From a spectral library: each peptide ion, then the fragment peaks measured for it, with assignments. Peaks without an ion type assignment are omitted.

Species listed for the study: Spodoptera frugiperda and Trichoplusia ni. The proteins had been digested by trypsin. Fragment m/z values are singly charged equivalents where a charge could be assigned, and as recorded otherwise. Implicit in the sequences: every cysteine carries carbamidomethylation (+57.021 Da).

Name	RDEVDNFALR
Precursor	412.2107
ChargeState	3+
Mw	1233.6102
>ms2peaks
112.0870 = 4 <Imm-R-NH3> / 120.0808 = 100 <Imm-F> / 157.1076 = 3 <y1-H2O> / 157.1333 = 7 <internal AL-CO> / 158.0922 = 10 <y1-NH3> / 175.1188 = 51 <y1>
185.1282 = 4 <internal AL> / 191.1174 = 3 <internal FA-CO> / 219.1144 = 3 <internal FA> / 230.0766 = 3 <internal DN> / 255.1082 = 4 <b2-NH3> / 271.1758 = 10 <y2-NH3>
272.1349 = 24 <b2> / 288.2025 = 51 <y2> / 342.2125 = 3 <y3-NH3> / 356.1577 = 3 <b6-H2O++> / 359.2393 = 54 <y3> / 373.1821 = 22 <a3>
384.1489 = 4 <b3-NH3> / 401.1772 = 72 <b3> / 472.2512 = 8 <a4> / 482.2348 = 4 <b4-H2O> / 500.2455 = 24 <b4> / 506.3080 = 20 <y4>
598.2475 = 3 <b5-NH3> / 603.3225 = 13 <y5-NH3> / 615.2719 = 40 <b5> / 620.3502 = 11 <y5> / 701.3202 = 4 <a6> / 711.3028 = 3 <b6-H2O>
712.2906 = 7 <b6-NH3> / 718.3503 = 17 <y6-NH3> / 729.3145 = 29 <b6> / 735.3787 = 5 <y6>
END
Certainty: confident, 99%

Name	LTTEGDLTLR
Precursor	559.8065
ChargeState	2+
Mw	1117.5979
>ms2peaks
158.0923 = 4 <y1-NH3> / 175.1074 = 5 <internal TT-CO> / 175.1195 = 33 <y1> / 185.0922 = 21 <internal TT-H2O> / 187.1443 = 62 <a2> / 197.1286 = 29 <b2-H2O>
203.1028 = 33 <internal TT> / 213.0871 = 7 <internal TE-H2O> / 215.1392 = 32 <b2> / 231.0976 = 16 <internal TE> / 271.1767 = 7 <y2-NH3> / 288.2030 = 10 <y2>
298.1765 = 13 <b3-H2O> / 372.2238 = 5 <y3-NH3> / 389.2509 = 18 <y3> / 403.1461 = 5 <internal TEGD> / 502.3352 = 67 <y4> / 617.3620 = 14 <y5>
674.3832 = 100 <y6> / 785.4143 = 13 <y7-H2O> / 803.4257 = 54 <y7> / 886.4620 = 13 <y8-H2O> / 904.4731 = 93 <y8> / 1005.5205 = 30 <y9>
END
Certainty: confident, 99%